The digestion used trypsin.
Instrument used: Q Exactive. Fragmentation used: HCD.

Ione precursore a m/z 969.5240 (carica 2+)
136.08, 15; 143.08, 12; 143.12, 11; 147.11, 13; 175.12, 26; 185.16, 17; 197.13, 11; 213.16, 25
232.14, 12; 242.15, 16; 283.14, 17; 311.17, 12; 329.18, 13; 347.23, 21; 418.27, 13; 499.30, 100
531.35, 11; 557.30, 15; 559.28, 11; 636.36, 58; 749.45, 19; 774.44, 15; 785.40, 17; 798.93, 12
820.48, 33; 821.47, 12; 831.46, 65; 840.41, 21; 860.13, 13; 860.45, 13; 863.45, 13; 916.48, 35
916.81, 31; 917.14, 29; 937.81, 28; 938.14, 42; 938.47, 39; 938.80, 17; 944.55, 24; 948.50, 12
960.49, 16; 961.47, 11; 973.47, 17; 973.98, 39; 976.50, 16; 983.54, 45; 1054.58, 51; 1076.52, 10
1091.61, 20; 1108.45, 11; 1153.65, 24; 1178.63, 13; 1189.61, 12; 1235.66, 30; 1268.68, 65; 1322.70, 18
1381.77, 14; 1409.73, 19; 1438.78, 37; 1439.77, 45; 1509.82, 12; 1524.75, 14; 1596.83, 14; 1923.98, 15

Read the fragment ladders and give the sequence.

With m/z 969.5240 and charge 2+, the precursor has a neutral mass of 1937.033 Da.

y-ion ladder, read starting at the C-terminus, from H2O plus a proton (19.018):
y1 175.12: +156.10 = R
y2 232.14: +57.02 = G
y ion 499.30: +267.16 = residues not identified by this step
y ion 636.36: +137.06 = H
y ion 749.45: +113.09 = L/I
y ion 820.48: +71.03 = A
y ion 983.54: +163.06 = Y
y ion 1054.58: +71.04 = A
y ion 1153.65: +99.07 = V
y ion 1268.68: +115.03 = D
y ion 1438.78: +170.10 = maybe A + V, or G + L/I; order not shown
y ion 1509.82: +71.04 = A
Going from the last y ion to the whole peptide (MH+): 428.22 = residues not identified by this step

With a proton (1.007) as the starting point, the b ladder from the N-terminus reads:
b2 213.16: +212.15 = maybe L/I + V; order not shown
b ion 557.30: +344.14 = residues not identified by this step
b ion 785.40: +228.10 = maybe D + L/I, or E + V, or M + P, or N + N; order not shown
b ion 1189.61: +404.21 = residues not identified by this step

From b 213.16, y 1509.82 and the neutral mass: 216.07 = maybe D + T, or E + S; order not shown
From b 557.30, y 1438.78 and the neutral mass: 57.03 = G
From b 557.30, y 1268.68 and the neutral mass: 113.07 = L/I

Combined: [212.15 Da][216.07 Da]AGLDVAYALH[267.16 Da]GR. These steps give only the mass of each gap. Each L may be isoleucine.

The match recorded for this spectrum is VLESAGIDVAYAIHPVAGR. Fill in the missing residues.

Gap 212.15 -> VL (212.152)
Gap 216.07 -> ES (216.075)
Gap 267.16 -> PVA (267.158)
Whole peptide: calculated 1937.037 Da, measured 1937.033.

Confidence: 0.99
Assigned peaks: 499.30: y5, 1268.68: y12, 636.36: y6, 1054.58: y10, 983.54: y9, 1439.77: y14 M+1, 1438.78: y14, 820.48: y8, 175.12: y1, 213.16: b2, 1153.65: y11, 749.45: y7, 185.16: a2, 785.40: b8, 242.15: AGI internal, 136.08: immonium Y, 557.30: b6, 329.18: SAGI internal, 863.45: y17^2, 798.93: y16^2, 232.14: y2, 1509.82: y15, 1189.61: b12, 197.13: PV internal